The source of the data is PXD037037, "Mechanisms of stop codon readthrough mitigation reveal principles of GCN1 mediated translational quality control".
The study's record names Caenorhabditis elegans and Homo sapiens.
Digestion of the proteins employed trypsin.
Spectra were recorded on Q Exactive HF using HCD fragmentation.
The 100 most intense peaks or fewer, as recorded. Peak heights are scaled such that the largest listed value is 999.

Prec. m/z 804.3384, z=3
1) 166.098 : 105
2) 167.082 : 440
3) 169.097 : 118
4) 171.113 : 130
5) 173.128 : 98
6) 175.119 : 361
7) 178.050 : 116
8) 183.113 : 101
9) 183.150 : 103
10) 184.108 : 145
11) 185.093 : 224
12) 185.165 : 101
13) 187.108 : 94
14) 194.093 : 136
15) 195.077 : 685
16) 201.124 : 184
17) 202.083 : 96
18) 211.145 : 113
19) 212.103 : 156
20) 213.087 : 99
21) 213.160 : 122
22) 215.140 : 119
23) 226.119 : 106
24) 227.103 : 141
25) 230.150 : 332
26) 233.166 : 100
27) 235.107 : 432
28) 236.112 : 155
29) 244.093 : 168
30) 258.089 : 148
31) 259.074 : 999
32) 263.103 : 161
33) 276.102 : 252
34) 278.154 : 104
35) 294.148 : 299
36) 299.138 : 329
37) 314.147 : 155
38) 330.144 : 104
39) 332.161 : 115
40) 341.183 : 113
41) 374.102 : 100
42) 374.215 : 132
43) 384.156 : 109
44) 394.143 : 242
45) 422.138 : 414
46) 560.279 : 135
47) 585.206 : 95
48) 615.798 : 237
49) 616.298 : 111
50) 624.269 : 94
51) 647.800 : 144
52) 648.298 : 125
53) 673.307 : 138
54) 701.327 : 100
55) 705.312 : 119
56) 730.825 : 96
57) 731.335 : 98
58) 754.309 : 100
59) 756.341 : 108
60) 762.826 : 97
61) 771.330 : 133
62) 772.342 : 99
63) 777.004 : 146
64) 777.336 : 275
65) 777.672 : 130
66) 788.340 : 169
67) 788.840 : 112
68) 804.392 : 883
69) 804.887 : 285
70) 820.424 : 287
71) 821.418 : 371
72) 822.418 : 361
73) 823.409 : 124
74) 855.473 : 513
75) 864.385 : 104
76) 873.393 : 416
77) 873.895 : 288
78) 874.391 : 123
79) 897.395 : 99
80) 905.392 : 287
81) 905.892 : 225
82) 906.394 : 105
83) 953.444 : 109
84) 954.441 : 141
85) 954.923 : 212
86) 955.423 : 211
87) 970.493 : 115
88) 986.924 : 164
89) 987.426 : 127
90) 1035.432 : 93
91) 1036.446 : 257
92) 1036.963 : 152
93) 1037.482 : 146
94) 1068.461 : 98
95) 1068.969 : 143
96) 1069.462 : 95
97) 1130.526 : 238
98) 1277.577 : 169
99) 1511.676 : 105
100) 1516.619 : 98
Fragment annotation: 294.148 y2, 624.269 y5, 771.330 y6, 647.800 y10^2, 705.312 y11^2, 762.826 y12^2, 905.392 y15^2, 986.924 y16^2, 1068.461 y17^2, 276.102 b2, 230.150 y2-64, 615.798 y10-64^2, 730.825 y12-64^2, 873.393 y15-64^2, 954.923 y16-64^2, 212.103 b2-64, 258.089 b2-18, 259.074 b2-17, 422.138 b3-17, 585.206 b4-17, 384.156 internal-YYG, 616.298 y10-64^2 13C, 648.298 y10^2 13C, 873.895 y15-64^2 13C, 874.391 y15-64^2 13C2, 905.892 y15^2 13C, 906.394 y15^2 13C2, 955.423 y16-64^2 13C, 987.426 y16^2 13C, 1068.969 y17^2 13C, 1069.462 y17^2 13C2
Top candidate: QM[+15.9949]YYGIDDDGRYFFSNEM[+15.9949]K
Assignment confidence: 99%
Modified residues: oxidation on M2 and oxidation on M18; Precursor error: +2.1 ppm; Matched intensity: 34%; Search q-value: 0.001; Neutral mass: 2409.993 Da